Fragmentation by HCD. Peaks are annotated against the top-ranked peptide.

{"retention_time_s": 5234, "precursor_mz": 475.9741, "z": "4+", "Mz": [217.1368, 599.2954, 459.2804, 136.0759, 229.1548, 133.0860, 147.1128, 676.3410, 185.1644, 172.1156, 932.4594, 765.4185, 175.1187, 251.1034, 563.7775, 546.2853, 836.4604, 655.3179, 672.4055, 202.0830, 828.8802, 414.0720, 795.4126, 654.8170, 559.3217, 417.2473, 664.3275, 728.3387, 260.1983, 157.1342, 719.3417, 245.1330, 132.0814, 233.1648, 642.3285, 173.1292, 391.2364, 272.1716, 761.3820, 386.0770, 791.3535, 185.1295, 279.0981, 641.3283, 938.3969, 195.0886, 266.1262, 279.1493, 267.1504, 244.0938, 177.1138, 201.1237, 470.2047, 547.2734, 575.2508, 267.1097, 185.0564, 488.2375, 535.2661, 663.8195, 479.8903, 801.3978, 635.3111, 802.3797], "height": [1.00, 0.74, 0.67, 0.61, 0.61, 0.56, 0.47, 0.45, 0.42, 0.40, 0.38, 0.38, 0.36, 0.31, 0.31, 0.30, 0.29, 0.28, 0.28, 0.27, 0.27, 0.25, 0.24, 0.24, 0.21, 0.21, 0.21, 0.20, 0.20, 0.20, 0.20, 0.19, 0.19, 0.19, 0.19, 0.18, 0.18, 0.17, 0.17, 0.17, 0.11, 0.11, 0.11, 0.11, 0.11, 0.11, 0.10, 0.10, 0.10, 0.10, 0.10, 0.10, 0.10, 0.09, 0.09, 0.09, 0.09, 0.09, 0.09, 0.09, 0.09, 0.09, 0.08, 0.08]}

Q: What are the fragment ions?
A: y1+ at 147.1128, a2+ at 217.1368, b2+ at 245.1330, y2+ at 260.1983, int AGH at 266.1262, y3+ at 391.2364, y8++ at 535.2661, y9++ at 563.7775, b5+ at 575.2508, y10++ at 599.2954, y11-H2O++ at 654.8170, y11-H2O++ iso1 at 655.3179, y11++ at 663.8195, y12-H2O++ at 719.3417, y12++ at 728.3387, y6+ at 795.4126, y14++ at 828.8802, y7+ at 932.4594

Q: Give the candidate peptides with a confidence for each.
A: {"MLSNEEAGHHFEQMLK": "near certain"}

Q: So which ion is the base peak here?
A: The ion a2+ accounts for m/z 217.1368: the first 2 residues (ML), charge 1+, minus CO.

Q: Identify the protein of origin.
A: Nuclear pore complex protein Nup155 (NUP155, O75694), residues 1010 to 1025.